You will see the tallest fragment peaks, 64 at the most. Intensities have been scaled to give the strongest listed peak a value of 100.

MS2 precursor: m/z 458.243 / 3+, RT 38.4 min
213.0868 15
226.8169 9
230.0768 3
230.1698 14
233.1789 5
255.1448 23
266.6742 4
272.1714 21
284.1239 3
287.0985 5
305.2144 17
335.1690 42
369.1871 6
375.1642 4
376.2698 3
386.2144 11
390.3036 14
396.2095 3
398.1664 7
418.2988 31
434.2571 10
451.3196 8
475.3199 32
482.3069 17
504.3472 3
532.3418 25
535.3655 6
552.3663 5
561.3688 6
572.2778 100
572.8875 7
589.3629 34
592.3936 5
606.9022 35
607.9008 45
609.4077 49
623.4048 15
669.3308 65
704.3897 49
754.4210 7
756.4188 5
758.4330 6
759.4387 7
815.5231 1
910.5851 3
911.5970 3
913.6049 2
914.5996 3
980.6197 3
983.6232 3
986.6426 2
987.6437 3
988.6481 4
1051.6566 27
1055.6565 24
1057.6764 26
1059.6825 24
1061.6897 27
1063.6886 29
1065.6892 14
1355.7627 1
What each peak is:
y2: 272.1714
y3: 386.2144
y5: 572.2778
y6: 669.3308
y6 2+: 335.1690
b1: 418.2988
b2: 475.3199
b3: 532.3418
b4: 589.3629
b5: 704.3897
y2-NH3: 255.1448
y3-NH3: 369.1871
a1: 390.3036
a3: 504.3472
a4: 561.3688
DP internal: 213.0868
GGD internal: 230.0768
PDA internal: 284.1239
GGGD internal: 287.0985
PDAN internal: 398.1664
cleaved tag: 305.2144
ID: [TMTpro]-LGGGDPDANPR
Confidence: 99%
Matched intensity: 52%; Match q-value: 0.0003; Precursor neutral mass: 1371.707 Da; Stretches of unproven order: D7-A8, P10-R11

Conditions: The protease here was trypsin. Measurements were performed with Orbitrap Fusion Lumos as the instrument.